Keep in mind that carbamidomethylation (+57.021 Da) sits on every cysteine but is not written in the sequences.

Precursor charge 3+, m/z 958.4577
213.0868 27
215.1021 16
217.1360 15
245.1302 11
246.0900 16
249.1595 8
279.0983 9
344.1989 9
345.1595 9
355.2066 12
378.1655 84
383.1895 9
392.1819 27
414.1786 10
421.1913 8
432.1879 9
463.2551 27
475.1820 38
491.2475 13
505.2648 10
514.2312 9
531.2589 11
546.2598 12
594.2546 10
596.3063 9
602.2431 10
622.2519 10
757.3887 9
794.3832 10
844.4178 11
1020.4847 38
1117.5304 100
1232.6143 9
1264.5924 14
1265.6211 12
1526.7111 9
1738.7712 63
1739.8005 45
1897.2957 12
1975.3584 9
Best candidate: VDYILSVMNVPDFDFPPEFYEHAK at M+1
ID confidence: 90%
Molecular formula: C136H190N28O39S
Calculated monoisotopic mass: 2871.3466 Da
Intensity explained: 71%
Taxon: Homo sapiens
Observed mass: 2872.351 Da (M+1 peak)
Order taken from the database: V1-D2, L5-V10, P11-D12, F13-D14, P17-E18, F19-E21, H22-K24
Peaks accounted for: 355.2066: y3 | 794.3832: y6 | 1020.4847: y8 | 1117.5304: y9 | 1264.5924: y10 | 1526.7111: y12 | 1738.7712: y14 | 215.1021: b2 | 378.1655: b3 | 491.2475: b4 | 463.2551: a4 | 213.0868: int(PD) | 245.1302: int(FP) | 246.0900: int(MN) | 279.0983: int(DY) | 345.1595: int(VMN) | 392.1819: int(DYI) | 432.1879: int(SVMN) | 475.1820: int(PDFD) | 505.2648: int(DYIL) | 622.2519: int(PDFDF)

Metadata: The sample material stems from Homo sapiens. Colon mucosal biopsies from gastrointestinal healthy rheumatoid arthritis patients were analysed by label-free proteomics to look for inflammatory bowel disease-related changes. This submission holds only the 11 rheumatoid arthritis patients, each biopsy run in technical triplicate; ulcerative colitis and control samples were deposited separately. Conditions of this sample: material: colon mucosa biopsy; clinical group: rheumatoid arthritis, gastrointestinal healthy; method: label-free LC-MS/MS, Q Exactive Plus, positive DDA. Digestion of the proteins employed trypsin. Fragmented using HCD.